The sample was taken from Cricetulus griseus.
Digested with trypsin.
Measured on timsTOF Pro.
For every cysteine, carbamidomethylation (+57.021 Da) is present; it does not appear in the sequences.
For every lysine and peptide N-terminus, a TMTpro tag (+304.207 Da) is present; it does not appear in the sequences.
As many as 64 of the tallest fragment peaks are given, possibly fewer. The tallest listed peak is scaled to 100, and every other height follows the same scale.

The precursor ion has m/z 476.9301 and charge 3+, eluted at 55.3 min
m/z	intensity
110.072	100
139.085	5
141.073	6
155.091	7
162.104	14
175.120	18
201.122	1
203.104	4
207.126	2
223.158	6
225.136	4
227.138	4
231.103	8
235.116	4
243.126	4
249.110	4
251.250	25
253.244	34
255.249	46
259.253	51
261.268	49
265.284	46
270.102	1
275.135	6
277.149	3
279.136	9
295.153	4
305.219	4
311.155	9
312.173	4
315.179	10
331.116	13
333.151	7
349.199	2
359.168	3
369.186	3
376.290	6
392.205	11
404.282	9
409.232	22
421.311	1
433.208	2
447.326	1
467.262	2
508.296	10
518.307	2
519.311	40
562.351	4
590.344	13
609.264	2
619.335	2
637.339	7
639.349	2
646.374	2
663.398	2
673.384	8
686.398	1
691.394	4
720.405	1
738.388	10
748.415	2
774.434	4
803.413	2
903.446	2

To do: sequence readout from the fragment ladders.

Precursor neutral mass is 1427.768 Da (m/z 476.9301, charge state 3+).

The y ions, taken from the C-terminus, build up from water plus a proton (19.018):
y1 175.120: +156.102 = R
y2 312.173: +137.053 = H
y3 409.232: +97.059 = P
y4 508.296: +99.064 = V
y5 637.339: +129.043 = E
y6 738.388: +101.049 = T
Remainder from the last y ion to MH+: 690.39 = an unresolved gap

b ladder as read from the N-terminus, with a proton (1.007) as the base:
b1 404.282: +403.275 = V with the terminal +304.21
b2 519.311: +115.029 = D
b3 590.344: +71.033 = A
b4 691.394: +101.050 = T

The peptide assignment is VDATTEVPHR, for which the calculated mass is 1427.769 Da.

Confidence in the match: 99%
Matched peaks: {"y1": 175.120, "y2": 312.173, "y3": 409.232, "y4": 508.296, "y5": 637.339, "y6": 738.388, "b1": 404.282, "b2": 519.311, "b3": 590.344, "b4": 691.394, "y2-NH3": 295.153, "y3-NH3": 392.205, "y5-H2O": 619.335, "b4-H2O": 673.384, "b5-H2O": 774.434, "a1": 376.290, "a3": 562.351, "a4": 663.398, "imm H": 110.072}